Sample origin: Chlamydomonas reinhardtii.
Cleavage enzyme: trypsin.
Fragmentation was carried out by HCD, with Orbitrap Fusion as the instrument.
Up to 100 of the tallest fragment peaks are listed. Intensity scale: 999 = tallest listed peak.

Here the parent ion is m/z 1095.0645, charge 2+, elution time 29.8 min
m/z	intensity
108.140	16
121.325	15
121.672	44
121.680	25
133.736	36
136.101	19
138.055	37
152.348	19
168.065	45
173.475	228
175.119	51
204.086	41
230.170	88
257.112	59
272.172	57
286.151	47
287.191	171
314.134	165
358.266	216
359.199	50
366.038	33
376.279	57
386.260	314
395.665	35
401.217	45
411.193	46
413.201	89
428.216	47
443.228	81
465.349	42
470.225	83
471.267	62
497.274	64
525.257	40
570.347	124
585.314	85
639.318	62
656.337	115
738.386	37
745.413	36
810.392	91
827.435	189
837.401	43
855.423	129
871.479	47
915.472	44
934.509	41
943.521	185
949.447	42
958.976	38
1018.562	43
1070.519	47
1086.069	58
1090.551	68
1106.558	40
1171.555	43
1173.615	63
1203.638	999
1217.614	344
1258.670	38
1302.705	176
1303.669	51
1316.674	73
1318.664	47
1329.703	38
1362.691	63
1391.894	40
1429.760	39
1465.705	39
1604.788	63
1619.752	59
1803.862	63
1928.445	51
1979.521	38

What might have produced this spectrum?
- (tmt)-GVPSPGFFTQDLENPAQR [firm]

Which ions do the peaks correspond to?
y1 175.119; cleaved tag 230.170; y2-NH3 286.151; b1 287.191; a2 358.266; b2 386.260; y4 471.267; b4 570.347; y5 585.314; y14(2+) 810.392; y7 827.435; b7 871.479; b8 1018.562; y9 1070.519; parent-H2O(2+) 1086.069; y10 1171.555; b11 1362.691; y12 1465.705; y16 1803.862

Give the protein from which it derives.
Protease Do-like PDZ domain-containing protein (CHLRE_14g617600v5, A8HNV3), residues 323 to 340.

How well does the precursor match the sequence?
Using the theoretical m/z of 1095.0631, one obtains an error of +1.3 ppm.

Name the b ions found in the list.
b1, b2, b4, b7, b8 and b11.

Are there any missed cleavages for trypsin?
None.